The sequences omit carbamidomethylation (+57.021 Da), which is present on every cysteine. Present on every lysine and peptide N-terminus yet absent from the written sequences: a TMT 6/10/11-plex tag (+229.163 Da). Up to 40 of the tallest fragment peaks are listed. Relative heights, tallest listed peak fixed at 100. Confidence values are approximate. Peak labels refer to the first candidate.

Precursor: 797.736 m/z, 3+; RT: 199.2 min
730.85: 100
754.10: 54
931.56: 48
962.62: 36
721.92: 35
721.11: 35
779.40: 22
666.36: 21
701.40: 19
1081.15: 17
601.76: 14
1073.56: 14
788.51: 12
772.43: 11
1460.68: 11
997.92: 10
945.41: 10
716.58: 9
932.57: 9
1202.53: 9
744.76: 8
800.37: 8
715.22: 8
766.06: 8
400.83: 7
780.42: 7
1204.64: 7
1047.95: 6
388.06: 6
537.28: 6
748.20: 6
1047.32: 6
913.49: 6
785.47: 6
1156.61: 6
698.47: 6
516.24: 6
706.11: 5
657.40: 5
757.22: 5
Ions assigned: 931.56: y9, 945.41: b10, 1073.56: b12, 537.28: b12^2, 1202.53: b13, 601.76: b13^2, 666.36: b14^2, 1460.68: b15, 730.85: b15^2, 779.40: b16^2, 1081.15: b22^2, 913.49: y9-18, 698.47: b8-18, 800.37: b9-17, 657.40: b14-18^2, 721.92: b15-18^2, 932.57: y9 M+1
First choice: GGGSGGGGTQGAEEEPPPPLQAVL
Probability: 90%
Modifications: only the fixed ones | Chemical formula: C99[13C]4H164N27[15N]O37 | Monoisotopic mass: 2390.1917 Da | Backbone bonds with an ion: 7 of 23 | Organism: Rattus norvegicus | Specificity: one end was not made by the enzyme

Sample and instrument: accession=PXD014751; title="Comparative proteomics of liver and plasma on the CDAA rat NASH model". The analysed material came from Rattus norvegicus. Conditions of this sample: strain: Han Wistar (RjHan:WI); time: 12 weeks on diet; diet: CDAA and CSAA animals mixed in one TMT plex. The proteins underwent trypsin digestion. Instrument = Orbitrap Fusion Lumos; fragmentation = CID. Fragment masses are of low resolution, good to about 0.5 m/z.